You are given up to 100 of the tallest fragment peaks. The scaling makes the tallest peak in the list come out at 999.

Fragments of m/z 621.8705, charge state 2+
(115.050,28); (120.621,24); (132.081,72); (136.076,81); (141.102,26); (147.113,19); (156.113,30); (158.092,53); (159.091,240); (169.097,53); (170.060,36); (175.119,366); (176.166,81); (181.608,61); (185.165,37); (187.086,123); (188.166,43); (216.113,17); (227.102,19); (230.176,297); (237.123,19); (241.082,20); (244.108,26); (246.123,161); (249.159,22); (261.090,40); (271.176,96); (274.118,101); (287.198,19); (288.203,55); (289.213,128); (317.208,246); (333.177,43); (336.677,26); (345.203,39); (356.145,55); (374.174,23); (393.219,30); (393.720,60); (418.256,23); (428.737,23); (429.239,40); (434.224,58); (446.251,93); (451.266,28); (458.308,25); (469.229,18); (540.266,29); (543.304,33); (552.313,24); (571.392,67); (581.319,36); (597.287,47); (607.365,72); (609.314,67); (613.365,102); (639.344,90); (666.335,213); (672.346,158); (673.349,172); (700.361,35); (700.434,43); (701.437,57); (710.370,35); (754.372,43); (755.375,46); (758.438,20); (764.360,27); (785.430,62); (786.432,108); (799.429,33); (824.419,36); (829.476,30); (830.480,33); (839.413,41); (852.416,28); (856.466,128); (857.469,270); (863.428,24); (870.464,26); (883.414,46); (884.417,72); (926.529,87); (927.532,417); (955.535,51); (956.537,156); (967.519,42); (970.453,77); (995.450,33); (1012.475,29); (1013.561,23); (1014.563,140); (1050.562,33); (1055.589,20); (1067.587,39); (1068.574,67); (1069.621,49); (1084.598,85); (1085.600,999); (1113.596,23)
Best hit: (+229.16)-SPEEIAVLR
Assignment confidence: firm
Lower-ranked matches: none in contention
Formula: C52[13C]4H96N13[15N]O17 | Calculated mass: 1241.7182 Da | Precursor mass error: +6.6 ppm | Explained intensity: 22% | Bond coverage: 8 of 8 | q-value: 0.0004 | Protein's organism: Escherichia coli | Measured neutral mass: 1241.726 Da
Matched peaks: a7 at 927.532, y1 at 175.119, b4 at 672.346, b6 at 856.466, y2-NH3 at 271.176, y8 at 926.529, y5 at 571.392, b5 at 785.430, y2 at 288.203, int(PEE) at 356.145, y1-NH3 at 158.092, b7 at 955.535, y6 at 700.434, y7 at 829.476, int(PEEIA) at 540.266, y4 at 458.308, int(PEEI) at 469.229

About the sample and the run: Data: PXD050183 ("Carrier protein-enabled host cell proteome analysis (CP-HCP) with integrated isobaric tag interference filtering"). Taxon: Escherichia coli. Protease used: trypsin. MS instrument: Orbitrap Fusion | fragmentation: HCD.